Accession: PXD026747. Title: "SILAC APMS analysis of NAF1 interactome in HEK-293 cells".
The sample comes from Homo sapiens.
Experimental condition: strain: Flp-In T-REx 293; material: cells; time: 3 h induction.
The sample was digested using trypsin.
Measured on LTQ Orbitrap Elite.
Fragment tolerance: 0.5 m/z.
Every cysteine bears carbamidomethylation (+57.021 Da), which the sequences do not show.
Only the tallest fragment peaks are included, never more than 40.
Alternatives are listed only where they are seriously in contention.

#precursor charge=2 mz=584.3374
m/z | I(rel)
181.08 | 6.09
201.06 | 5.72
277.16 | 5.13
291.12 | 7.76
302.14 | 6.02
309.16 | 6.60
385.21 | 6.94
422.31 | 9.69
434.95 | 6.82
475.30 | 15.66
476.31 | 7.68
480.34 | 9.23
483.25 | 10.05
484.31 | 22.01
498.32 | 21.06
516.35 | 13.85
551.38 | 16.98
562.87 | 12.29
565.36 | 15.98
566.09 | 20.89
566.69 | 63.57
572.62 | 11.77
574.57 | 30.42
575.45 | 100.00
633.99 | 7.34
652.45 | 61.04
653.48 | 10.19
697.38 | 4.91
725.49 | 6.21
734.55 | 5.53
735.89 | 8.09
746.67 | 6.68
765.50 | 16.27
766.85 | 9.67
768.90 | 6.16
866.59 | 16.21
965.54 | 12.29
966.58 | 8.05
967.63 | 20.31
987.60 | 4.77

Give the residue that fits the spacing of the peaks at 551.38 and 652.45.
The two peaks differ by 101.07; this matches threonine (T), residue mass 101.05.

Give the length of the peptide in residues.
10 amino acid residues.

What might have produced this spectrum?
SLTTITELQR[+6.0201]
Certainty: 0.99

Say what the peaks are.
{"y1 +R[+6.0201]": 181.08, "y2 +Q": 309.16, "y3 +L": 422.31, "y4 +E": 551.38, "y5 +T": 652.45, "y6 +I": 765.50, "y7 +T": 866.59, "y8 +T": 967.63, "y8^2": 484.31, "b2 +SL": 201.06, "b3 +T": 302.14, "b5 +TI": 516.35, "b9": 987.60, "y8-H2O^2": 475.30, "b4-H2O": 385.21, "b5-H2O": 498.32, "prec-H2O^2": 575.45, "y5+i": 653.48}